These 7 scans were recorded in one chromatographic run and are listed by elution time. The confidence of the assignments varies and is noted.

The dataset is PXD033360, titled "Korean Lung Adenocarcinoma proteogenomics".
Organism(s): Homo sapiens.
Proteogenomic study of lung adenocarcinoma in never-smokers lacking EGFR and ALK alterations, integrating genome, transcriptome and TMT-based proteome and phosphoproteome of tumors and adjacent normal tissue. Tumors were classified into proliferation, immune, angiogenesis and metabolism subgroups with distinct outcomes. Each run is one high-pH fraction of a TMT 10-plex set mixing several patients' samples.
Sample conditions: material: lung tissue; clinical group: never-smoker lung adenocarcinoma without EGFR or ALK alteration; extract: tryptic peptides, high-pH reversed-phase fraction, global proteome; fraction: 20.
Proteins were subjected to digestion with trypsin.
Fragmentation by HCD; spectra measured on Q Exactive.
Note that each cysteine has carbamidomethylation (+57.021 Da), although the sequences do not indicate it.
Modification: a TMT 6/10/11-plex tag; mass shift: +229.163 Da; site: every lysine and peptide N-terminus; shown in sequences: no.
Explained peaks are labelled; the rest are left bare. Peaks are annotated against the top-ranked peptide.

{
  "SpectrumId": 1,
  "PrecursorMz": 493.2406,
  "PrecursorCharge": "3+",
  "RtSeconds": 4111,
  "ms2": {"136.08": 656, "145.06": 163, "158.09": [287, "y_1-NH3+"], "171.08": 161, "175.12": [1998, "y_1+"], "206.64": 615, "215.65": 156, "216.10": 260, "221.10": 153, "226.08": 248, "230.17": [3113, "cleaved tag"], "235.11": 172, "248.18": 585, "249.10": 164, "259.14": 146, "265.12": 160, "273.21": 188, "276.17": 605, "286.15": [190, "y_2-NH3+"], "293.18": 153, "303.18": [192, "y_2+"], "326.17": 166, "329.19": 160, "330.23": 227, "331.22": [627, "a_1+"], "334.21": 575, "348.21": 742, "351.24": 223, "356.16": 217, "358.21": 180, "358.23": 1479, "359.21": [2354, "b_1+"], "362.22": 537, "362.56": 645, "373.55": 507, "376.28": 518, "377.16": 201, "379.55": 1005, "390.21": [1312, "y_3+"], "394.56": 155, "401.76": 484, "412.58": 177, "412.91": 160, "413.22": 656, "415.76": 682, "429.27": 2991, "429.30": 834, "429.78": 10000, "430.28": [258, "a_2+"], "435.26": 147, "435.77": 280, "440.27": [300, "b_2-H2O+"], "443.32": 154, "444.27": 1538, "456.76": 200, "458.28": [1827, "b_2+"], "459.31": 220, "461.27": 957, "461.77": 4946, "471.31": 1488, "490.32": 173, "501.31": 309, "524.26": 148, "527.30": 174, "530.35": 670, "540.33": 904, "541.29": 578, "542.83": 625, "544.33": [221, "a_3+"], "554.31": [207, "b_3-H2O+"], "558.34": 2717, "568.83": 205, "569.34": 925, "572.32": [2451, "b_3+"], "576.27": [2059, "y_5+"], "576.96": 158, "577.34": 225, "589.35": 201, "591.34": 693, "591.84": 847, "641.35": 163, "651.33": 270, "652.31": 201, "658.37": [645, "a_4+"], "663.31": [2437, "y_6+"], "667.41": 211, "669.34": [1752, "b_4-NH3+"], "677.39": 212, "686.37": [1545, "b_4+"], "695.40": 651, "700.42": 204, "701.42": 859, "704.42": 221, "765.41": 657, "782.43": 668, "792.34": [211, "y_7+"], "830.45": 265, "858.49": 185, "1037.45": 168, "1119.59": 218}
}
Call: EVNNESGESQR (99%)
Neutral mass: 1476.700 Da

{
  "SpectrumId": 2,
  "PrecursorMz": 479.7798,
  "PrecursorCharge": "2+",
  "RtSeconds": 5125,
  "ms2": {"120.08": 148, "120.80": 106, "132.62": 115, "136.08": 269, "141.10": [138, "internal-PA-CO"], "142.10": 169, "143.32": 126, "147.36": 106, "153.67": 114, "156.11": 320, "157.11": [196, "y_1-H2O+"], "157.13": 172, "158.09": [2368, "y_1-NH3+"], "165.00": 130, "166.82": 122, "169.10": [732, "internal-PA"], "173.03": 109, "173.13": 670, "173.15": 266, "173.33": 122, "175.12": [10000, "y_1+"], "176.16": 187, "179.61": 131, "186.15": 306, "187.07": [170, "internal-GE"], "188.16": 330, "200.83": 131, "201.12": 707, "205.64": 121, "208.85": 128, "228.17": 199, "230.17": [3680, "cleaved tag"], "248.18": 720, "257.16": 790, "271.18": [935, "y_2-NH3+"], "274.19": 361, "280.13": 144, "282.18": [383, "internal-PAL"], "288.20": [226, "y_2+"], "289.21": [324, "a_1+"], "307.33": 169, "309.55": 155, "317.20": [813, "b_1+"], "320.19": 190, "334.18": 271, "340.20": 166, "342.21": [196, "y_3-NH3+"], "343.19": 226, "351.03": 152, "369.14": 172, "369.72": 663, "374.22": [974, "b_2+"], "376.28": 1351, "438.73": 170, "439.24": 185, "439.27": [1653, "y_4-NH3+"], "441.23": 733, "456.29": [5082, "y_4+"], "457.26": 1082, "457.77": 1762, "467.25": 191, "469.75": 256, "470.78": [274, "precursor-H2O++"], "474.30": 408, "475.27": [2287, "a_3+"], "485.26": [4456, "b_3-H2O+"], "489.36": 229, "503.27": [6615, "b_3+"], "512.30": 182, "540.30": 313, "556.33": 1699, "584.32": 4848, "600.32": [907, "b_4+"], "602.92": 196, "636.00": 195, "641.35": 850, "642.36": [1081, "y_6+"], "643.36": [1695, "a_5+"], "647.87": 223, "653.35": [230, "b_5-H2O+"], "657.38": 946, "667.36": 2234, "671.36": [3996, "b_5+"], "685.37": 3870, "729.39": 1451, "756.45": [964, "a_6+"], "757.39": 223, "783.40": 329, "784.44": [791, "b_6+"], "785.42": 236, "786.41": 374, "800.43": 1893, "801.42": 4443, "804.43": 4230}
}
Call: SGEPALR (99%)
Neutral mass: 957.545 Da

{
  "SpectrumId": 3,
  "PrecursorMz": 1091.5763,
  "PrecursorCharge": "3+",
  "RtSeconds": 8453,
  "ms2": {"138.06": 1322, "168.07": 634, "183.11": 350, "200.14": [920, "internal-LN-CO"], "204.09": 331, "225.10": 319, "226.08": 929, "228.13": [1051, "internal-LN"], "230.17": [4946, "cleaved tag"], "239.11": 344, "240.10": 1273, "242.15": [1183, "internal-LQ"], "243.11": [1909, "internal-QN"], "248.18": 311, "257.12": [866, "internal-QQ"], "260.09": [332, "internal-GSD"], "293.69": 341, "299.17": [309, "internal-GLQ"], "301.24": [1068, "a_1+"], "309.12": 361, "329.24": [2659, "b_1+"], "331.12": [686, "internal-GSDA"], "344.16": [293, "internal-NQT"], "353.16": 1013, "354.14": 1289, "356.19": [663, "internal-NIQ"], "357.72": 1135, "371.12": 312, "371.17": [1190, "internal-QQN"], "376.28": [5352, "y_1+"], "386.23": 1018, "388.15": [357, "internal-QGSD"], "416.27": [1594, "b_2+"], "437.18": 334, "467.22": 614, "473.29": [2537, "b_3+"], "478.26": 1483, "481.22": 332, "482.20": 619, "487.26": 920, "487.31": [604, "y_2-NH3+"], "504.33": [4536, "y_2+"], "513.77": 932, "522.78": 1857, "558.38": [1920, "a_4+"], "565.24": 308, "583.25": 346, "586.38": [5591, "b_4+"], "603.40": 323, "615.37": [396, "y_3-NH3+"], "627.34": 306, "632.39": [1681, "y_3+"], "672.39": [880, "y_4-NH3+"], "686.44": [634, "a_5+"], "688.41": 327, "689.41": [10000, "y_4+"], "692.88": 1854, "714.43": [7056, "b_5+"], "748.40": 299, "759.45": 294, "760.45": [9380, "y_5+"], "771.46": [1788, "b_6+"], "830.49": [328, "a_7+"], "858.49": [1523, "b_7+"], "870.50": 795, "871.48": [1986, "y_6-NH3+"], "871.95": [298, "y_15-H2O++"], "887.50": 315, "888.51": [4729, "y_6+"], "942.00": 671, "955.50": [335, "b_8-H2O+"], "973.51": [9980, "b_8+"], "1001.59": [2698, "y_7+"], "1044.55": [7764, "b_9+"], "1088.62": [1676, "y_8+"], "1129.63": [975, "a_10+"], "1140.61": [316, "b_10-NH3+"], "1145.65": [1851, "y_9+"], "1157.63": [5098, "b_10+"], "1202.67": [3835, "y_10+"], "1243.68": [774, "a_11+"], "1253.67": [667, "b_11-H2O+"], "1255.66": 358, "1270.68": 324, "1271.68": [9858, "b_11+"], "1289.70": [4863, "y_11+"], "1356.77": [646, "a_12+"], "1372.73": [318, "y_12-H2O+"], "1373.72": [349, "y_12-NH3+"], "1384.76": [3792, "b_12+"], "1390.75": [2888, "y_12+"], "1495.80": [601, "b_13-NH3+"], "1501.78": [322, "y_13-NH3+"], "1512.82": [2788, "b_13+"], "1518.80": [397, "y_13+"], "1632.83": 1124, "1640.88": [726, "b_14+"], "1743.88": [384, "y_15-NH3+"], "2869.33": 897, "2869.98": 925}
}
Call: VSGLQGSDALNIQQNQTSGGSLQAGQQK (99%)
Neutral mass: 3271.707 Da

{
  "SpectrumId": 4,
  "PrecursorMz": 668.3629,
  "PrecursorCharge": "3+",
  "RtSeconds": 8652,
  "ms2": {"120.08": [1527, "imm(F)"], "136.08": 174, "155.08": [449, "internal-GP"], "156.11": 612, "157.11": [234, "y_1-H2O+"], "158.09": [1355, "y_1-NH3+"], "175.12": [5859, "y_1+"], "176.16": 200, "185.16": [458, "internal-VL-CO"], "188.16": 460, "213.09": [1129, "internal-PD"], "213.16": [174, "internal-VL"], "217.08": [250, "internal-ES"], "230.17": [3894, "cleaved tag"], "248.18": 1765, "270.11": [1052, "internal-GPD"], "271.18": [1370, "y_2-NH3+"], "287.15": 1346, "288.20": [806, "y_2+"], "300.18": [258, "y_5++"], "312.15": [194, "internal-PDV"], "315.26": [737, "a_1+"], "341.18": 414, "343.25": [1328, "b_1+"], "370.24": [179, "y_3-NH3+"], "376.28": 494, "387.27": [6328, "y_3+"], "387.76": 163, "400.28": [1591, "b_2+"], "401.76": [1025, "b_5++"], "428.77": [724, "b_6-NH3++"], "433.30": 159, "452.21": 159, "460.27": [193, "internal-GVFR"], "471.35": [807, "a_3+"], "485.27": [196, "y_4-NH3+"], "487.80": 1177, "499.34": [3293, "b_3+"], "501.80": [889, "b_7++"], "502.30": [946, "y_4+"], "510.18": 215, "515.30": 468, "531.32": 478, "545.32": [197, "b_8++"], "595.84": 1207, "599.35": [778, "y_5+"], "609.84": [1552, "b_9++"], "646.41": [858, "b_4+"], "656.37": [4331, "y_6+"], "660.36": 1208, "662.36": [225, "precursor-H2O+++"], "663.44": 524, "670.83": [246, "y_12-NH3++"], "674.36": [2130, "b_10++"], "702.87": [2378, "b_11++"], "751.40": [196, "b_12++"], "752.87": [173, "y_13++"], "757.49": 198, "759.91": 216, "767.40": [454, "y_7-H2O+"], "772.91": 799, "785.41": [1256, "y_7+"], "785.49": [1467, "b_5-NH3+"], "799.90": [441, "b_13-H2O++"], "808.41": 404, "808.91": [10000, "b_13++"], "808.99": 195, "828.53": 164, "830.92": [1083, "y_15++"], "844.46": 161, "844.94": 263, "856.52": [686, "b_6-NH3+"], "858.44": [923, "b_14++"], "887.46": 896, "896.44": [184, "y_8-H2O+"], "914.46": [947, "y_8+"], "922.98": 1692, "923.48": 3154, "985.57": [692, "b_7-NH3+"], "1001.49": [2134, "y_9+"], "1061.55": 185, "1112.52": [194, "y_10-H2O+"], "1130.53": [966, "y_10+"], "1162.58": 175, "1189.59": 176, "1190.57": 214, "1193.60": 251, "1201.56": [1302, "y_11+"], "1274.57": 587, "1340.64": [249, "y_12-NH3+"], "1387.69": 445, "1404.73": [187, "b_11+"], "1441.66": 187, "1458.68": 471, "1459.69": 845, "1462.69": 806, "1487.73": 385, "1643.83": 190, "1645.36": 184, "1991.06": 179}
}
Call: LGVFRAESEEGPDVLR (99%)
Neutral mass: 2002.067 Da

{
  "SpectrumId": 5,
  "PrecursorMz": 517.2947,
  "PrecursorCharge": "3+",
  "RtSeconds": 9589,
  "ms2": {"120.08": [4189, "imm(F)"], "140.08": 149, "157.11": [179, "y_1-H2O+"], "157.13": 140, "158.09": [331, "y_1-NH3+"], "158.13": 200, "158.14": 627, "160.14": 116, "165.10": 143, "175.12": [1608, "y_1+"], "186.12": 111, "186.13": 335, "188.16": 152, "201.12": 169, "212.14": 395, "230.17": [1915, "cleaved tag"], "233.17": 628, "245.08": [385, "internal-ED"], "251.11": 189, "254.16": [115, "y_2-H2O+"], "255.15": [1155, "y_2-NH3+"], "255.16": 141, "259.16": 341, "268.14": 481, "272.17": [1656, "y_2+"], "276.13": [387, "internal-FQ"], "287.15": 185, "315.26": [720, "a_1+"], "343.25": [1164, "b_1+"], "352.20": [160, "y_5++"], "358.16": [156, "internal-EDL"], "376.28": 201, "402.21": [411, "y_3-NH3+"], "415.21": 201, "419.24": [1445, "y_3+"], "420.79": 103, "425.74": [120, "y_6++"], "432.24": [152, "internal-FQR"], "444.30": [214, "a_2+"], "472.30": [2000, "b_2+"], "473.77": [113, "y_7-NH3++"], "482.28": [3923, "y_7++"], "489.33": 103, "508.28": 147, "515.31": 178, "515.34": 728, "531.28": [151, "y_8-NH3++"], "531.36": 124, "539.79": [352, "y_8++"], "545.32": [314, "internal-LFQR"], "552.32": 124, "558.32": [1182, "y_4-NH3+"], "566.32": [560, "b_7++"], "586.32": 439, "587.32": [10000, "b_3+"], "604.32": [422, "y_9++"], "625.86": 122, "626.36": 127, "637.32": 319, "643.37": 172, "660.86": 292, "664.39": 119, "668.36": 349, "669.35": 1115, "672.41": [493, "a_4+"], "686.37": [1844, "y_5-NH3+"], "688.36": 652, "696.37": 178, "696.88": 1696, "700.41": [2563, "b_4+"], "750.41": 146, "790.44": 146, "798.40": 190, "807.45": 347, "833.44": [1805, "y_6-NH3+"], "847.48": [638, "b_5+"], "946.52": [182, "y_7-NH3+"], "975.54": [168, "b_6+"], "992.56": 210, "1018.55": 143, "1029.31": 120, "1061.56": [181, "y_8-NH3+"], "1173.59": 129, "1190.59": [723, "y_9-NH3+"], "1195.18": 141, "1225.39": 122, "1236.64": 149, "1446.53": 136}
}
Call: LEDLFQRFPR (99%)
Neutral mass: 1548.862 Da

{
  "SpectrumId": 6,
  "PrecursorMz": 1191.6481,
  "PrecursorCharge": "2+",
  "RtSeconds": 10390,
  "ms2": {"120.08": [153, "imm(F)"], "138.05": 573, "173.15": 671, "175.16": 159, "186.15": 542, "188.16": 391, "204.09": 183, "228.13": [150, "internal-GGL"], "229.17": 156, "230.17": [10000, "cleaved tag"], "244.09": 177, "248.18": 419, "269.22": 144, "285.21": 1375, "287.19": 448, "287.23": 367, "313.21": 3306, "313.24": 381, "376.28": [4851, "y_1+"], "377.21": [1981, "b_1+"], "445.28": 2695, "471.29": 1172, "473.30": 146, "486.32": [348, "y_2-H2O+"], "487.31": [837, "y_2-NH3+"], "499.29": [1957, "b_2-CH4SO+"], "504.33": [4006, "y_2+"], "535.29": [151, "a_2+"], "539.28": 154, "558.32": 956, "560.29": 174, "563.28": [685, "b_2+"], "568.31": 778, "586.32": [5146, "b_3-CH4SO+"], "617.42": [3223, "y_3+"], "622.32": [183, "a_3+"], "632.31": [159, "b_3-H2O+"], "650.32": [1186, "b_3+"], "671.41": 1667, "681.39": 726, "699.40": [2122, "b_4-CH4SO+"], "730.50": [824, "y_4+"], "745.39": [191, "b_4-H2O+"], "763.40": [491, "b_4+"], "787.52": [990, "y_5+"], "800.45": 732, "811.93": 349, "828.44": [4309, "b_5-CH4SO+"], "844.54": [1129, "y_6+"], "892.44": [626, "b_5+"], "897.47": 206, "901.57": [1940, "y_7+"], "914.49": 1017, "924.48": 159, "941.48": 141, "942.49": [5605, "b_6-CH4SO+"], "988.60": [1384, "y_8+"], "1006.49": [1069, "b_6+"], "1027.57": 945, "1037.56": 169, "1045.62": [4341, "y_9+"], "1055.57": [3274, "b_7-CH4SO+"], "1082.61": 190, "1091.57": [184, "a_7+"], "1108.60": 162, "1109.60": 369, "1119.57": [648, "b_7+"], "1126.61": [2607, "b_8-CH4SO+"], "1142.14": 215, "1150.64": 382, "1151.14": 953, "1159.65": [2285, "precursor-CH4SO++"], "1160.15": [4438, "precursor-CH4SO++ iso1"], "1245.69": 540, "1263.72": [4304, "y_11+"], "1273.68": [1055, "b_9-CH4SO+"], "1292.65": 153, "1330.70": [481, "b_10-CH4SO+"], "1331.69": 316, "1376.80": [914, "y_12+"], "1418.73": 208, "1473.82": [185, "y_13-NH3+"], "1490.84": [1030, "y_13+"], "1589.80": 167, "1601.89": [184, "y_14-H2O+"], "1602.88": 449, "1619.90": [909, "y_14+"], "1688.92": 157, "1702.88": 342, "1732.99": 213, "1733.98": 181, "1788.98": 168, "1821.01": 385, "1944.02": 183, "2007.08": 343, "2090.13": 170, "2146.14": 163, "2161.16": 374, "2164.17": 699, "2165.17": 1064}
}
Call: M(+15.99)WSIENIAFGSGGGLLQK (99%)
Neutral mass: 2381.282 Da

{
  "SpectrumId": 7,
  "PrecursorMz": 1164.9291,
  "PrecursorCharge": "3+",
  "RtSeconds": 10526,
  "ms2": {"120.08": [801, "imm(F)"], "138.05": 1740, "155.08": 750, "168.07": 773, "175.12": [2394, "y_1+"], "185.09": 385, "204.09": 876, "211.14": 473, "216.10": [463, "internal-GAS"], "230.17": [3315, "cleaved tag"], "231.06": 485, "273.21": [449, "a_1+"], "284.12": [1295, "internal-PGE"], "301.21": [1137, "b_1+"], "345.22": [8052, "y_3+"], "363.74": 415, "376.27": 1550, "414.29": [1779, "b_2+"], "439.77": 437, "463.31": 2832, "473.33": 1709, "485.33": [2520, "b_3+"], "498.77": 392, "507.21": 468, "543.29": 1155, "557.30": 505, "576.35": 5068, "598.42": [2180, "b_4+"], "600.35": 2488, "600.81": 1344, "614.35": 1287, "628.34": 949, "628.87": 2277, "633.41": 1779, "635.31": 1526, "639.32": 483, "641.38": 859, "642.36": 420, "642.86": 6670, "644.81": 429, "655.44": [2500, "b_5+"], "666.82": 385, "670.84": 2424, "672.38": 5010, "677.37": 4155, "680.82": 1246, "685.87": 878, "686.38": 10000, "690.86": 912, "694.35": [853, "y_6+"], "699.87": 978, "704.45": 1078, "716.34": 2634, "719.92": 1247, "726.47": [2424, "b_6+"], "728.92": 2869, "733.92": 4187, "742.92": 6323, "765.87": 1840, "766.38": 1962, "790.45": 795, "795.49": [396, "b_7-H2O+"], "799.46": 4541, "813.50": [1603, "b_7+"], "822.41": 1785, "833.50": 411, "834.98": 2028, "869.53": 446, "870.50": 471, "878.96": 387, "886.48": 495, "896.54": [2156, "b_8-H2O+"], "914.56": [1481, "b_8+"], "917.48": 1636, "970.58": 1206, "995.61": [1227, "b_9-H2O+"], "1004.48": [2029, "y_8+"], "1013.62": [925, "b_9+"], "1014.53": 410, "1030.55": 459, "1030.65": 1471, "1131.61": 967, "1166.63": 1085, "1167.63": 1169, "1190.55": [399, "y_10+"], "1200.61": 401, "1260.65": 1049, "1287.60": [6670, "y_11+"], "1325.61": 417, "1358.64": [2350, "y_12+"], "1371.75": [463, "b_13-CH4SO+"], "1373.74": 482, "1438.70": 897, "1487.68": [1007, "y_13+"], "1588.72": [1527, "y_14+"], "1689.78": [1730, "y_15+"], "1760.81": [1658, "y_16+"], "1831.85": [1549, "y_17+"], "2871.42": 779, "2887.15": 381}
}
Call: ALALGASTVM(+15.99)MGSLLAATTEAPGEYFFSDGIR (50%); else ALALGASTVMM(+15.99)GSLLAATTEAPGEYFFSDGIR (45%)
Neutral mass: 3491.765 Da